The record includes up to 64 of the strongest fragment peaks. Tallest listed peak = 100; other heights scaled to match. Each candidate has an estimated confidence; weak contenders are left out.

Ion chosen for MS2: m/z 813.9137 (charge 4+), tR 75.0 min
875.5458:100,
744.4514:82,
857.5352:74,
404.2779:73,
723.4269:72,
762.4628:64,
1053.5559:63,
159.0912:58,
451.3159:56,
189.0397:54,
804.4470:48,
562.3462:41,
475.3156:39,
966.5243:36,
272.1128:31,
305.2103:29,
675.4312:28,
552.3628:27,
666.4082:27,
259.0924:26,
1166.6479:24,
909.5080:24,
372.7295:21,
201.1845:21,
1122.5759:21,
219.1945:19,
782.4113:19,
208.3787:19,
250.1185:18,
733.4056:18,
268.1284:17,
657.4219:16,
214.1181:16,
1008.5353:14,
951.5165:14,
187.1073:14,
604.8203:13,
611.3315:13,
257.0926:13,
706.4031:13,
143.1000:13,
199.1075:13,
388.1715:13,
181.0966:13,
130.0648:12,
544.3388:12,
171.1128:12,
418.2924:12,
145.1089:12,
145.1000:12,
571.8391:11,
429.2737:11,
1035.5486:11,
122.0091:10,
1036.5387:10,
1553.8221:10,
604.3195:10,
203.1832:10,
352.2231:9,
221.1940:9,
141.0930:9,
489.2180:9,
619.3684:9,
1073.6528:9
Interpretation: [+304.2054]-VASISLPTSC[+45.9877]ASAGTQC[+45.9877]LISGWGNTK[+304.2054], 99%
Elemental formula: C124[13C]14H230N36[15N]2O43S4 | Calculated mass: 3251.6272 Da | Mass error: -0.5 ppm | Intensity explained: 63% | From protein: Serine protease 1 (PRSS1, P00760) | Protein positions: 123-148 | Taxon: Bos taurus | Measured neutral mass: 3251.626 Da
Annotated peaks:
- 159.0912: imm(W)
- 171.1128: internal-PT-CO
- 181.0966: internal-PT-H2O
- 199.1075: internal-PT
- 305.2103: whole tag
- 404.2779: b(1)
- 451.3159: y(1)
- 475.3156: b(2)
- 544.3388: b(3)-H2O
- 552.3628: y(2)
- 562.3462: b(3)
- 657.4219: b(4)-H2O
- 666.4082: y(3)
- 675.4312: b(4)
- 706.4031: y(4)-NH3
- 723.4269: y(4)
- 744.4514: b(5)-H2O
- 762.4628: b(5)
- 857.5352: b(6)-H2O
- 875.5458: b(6)
- 909.5080: y(5)
- 966.5243: y(6)
- 1035.5486: y(7)-H2O
- 1036.5387: y(7)-NH3
- 1053.5559: y(7)
- 1073.6528: b(8)
- 1166.6479: y(8)

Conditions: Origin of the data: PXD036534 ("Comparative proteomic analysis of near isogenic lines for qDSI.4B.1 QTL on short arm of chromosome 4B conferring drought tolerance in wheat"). The sample analysed here came from Triticum aestivum. Conditions of this sample: strain: near-isogenic line pair qDSI.4B.1-8; material: flag leaf; time: 7 days after anthesis; fraction: 8. Protein digestion was performed with trypsin. Measured on Q Exactive HF.